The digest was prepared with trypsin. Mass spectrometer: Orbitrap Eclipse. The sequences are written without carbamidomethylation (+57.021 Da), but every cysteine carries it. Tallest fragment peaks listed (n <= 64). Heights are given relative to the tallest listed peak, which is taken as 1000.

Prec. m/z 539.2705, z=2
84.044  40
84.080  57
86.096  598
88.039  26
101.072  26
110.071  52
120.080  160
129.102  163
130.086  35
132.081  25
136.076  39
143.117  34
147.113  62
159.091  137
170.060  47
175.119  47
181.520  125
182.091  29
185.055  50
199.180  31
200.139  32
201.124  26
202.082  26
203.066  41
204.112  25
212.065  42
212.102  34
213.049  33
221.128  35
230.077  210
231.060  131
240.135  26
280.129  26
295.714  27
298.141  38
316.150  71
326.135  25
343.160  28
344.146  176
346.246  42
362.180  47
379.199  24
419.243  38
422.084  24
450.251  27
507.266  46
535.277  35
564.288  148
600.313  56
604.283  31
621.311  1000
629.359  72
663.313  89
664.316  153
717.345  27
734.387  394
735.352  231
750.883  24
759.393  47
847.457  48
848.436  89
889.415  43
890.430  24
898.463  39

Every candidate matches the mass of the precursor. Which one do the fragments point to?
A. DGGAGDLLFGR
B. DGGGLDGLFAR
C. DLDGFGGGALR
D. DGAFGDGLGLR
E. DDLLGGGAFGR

Answer E: DDLLGGGAFGR.

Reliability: 0.99
Peak identities:
86.096  imm L/I
88.039  a1
120.080  imm F
175.119  y1
203.066  a2
213.049  b2-H2O
231.060  b2
316.150  a3
326.135  b3-H2O
344.146  b3
362.180  y3-NH3
450.251  y4
507.266  y5
564.288  y6
604.283  y7-NH3
621.311  y7
734.387  y8